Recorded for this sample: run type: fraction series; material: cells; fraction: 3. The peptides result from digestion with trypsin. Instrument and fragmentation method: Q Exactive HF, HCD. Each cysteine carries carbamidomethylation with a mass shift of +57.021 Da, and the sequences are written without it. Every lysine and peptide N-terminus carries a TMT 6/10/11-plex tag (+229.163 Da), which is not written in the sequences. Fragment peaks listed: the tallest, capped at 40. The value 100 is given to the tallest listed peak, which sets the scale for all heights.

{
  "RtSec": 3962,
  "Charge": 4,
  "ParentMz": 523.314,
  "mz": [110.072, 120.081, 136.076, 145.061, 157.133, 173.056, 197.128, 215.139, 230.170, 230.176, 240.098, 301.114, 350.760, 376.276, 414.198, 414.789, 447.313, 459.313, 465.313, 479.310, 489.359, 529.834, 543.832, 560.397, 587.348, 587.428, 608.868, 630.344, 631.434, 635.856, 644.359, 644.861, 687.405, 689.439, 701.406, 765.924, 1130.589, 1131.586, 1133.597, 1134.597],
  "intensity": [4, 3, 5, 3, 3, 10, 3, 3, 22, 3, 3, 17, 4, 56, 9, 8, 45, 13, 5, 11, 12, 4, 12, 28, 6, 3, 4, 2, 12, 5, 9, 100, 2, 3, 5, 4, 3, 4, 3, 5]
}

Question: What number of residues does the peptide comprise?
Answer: Residue count: 12.

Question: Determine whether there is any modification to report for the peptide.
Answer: Modifications to report: none.

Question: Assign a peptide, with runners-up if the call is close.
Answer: KLQEESDLELAK
ID confidence: high

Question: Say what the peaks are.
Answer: b7++ 644.86 | y1+ 376.28 | y2+ 447.31 | y3+ 560.40 | cleaved tag 230.17 | b5++ 543.83 | b4++ 479.31 | b3++ 414.79 | b6++ 587.35 | b8++ 701.41 | b7-H2O++ 635.86 | b2++ 350.76 | b9++ 765.92 | b1+ 587.43 | y4+ 689.44

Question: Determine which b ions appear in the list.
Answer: b1, b2, b3, b4, b5, b6, b7, b8 and b9.